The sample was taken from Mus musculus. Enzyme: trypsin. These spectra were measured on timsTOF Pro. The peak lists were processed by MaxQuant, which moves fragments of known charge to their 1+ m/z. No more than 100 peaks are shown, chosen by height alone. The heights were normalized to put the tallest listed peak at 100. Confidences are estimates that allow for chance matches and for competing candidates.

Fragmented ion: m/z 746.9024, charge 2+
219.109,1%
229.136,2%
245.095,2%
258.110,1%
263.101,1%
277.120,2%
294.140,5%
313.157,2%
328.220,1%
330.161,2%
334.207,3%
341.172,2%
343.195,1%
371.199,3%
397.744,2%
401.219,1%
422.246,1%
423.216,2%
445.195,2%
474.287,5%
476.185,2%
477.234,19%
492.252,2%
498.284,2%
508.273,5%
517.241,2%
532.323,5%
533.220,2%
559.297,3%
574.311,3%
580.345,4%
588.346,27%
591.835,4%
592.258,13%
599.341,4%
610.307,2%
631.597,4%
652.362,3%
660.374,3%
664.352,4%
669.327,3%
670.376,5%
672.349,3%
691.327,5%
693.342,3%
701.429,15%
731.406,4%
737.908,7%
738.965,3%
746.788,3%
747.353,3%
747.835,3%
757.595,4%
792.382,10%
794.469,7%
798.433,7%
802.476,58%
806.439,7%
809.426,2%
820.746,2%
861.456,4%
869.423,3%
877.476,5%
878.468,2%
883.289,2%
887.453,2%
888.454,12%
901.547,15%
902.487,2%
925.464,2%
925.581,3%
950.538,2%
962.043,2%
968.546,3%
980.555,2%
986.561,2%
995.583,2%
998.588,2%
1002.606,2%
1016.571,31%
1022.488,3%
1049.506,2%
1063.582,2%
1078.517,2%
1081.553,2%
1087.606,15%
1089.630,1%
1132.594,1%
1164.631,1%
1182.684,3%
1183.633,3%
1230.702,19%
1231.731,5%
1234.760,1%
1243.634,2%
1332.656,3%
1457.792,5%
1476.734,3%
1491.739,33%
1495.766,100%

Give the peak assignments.
m/z 588.35: y6
m/z 701.43: y7
m/z 802.48: y8
m/z 901.55: y9
m/z 1016.57: y10
m/z 1230.70: y11
m/z 263.10: b2
m/z 477.23: b3
m/z 592.26: b4
m/z 691.33: b5
m/z 792.38: b6
m/z 1049.51: b9
m/z 887.45: b7-H2O

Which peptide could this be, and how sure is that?
DFK[hydroxyisobutyryl]DVTLGSVLGR (90%)

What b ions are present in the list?
b2, b3, b4, b5, b6 and b9.

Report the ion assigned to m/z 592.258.
The ion b4 gives the peak at m/z 592.258; it corresponds to the first 4 residues (DFKD), charge 1+.